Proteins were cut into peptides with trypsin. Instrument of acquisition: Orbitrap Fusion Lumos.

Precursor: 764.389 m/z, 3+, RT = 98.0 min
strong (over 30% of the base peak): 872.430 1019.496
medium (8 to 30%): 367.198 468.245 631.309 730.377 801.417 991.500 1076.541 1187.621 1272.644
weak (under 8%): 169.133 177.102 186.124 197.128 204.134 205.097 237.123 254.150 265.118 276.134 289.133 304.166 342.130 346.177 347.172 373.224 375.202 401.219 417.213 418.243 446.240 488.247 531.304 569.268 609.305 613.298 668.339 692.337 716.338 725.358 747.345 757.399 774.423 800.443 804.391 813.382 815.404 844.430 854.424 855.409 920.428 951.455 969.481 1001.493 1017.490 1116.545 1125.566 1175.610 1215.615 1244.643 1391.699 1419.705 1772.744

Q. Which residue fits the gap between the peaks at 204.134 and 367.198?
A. Subtraction gives 163.064, which matches the residue mass of tyrosine (Y) (163.063).

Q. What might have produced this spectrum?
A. {"FGVARPEDFPVGFAAVYTYGK": "high"}

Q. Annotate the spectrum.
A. 872.430 -> b8 | 1019.496 -> b9 | 1272.644 -> b12 | 1076.541 -> y10 | 991.500 -> a9 | 631.309 -> y5 | 801.417 -> y7 | 468.245 -> y4 | 367.198 -> y3 | 730.377 -> y6 | 1187.621 -> a11 | 1116.545 -> b10 | 169.133 -> int(PV-CO) | 204.134 -> y2 | 1215.615 -> b11 | 531.304 -> b5 | 1175.610 -> y11 | 205.097 -> b2 | 347.172 -> int(GFAA) | 276.134 -> int(GFA) | 1001.493 -> b9-H2O | 757.399 -> b7 | 197.128 -> int(PV) | 254.150 -> int(PVG) | 177.102 -> a2 | 1244.643 -> a12 | 1419.705 -> b13 | 401.219 -> int(FPVG) | 613.298 -> y5-H2O | 342.130 -> int(PED) | 844.430 -> a8 | 265.118 -> int(YT) | 237.123 -> int(YT-CO) | 304.166 -> b3 | 375.202 -> b4 | 186.124 -> y2-H2O